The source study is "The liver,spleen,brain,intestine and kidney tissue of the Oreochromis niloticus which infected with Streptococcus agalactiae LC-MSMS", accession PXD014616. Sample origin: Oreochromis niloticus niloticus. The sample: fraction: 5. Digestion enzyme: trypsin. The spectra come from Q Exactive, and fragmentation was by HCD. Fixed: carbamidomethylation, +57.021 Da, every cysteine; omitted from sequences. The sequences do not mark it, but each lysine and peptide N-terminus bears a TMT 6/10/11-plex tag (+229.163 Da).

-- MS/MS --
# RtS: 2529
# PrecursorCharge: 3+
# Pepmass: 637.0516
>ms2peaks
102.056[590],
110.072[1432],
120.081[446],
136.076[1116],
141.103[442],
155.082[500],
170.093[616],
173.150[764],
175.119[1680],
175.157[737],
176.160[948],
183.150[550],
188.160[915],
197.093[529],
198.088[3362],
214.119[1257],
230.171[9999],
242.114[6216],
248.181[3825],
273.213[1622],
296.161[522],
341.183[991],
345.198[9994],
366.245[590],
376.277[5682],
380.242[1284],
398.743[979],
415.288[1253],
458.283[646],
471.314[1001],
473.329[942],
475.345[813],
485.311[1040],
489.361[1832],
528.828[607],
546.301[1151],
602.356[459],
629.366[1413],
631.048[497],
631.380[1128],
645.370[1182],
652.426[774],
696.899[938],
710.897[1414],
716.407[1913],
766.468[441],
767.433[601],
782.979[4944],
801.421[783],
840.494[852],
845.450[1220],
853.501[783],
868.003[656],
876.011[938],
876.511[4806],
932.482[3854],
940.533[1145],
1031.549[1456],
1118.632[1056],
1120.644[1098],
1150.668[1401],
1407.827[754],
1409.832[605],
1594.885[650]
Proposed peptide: N[+0.9840]GKPISSNYIK
Assignment confidence: very high
Not ruled out: n/a
Mods: deamidation on N1
Calculated mass: 1908.1289 Da
Error: +2.1 ppm
Share of listed intensity explained: 44%
Bonds covered: 8 of 10
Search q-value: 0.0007
Protein's organism: Oreochromis niloticus
Precursor neutral mass: 1908.133 Da
Interpreted peaks: y1 (376.28), y2 (489.36), y3 (652.43), y4 (766.47), y5 (853.50), y6 (940.53), y8 (1150.67), y10++ (782.98), b1 (345.20), b3++ (380.24), b5++ (485.31), b6++ (528.83), b8++ (629.37), b9++ (710.90), b10++ (767.43), p-H2O+++ (631.05), p-NH3+++ (631.38), Y immonium (136.08), intact tag (230.17)